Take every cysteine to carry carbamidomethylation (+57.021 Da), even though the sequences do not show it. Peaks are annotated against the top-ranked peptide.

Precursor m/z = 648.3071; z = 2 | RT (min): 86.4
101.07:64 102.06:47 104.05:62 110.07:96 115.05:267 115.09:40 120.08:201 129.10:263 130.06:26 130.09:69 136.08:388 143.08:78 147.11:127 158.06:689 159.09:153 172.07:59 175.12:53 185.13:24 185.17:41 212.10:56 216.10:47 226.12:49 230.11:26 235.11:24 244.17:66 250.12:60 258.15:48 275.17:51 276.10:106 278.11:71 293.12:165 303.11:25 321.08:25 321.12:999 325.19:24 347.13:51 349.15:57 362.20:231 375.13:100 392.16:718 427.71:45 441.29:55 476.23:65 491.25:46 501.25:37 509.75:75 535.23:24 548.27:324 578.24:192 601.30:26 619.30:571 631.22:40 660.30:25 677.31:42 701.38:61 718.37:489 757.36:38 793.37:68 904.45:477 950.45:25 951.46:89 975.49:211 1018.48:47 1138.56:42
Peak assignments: 101.07: immonium Q | 102.06: immonium E | 129.10: y1-H2O | 130.06: a1 | 130.09: y1-NH3 | 136.08: immonium Y | 147.11: y1 | 158.06: b1 | 159.09: immonium W | 216.10: int(SQ) | 235.11: int(YA) | 258.15: y2-NH3 | 275.17: y2 | 293.12: a2 | 303.11: b2-H2O | 321.12: b2 | 362.20: y3 | 375.13: b3-NH3 | 392.16: b3 | 491.25: y4 | 548.27: y5 | 578.24: b4 | 601.30: y6-H2O | 619.30: y6 | 677.31: b5 | 718.37: y7 | 904.45: y8 | 975.49: y9 | 1138.56: y10
Sequence: [Carbamyl]-NYAWVAGESQK
How sure: 0.90
Modifications: carbamylation on the N-terminus; Chemical formula: C57H82N16O19; Error: +4.2 ppm; Share of listed intensity explained: 75%; Cleavages seen: 10 of 10; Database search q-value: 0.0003; Protein: PurE domain-containing protein (NEMVEDRAFT_v1g142804, A7T273); Location: 246-256; Precursor neutral mass: 1294.600 Da; Residues whose order the peaks leave open: none

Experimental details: Organism: Nematostella vectensis. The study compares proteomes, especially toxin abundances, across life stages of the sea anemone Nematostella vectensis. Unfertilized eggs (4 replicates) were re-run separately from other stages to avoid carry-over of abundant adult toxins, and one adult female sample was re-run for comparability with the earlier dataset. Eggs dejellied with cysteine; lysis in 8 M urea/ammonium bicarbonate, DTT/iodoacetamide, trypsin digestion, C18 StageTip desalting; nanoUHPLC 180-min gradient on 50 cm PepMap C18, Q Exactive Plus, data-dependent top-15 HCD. Enzymatic digestion was performed using trypsin. Tandem mass spectra were obtained by HCD.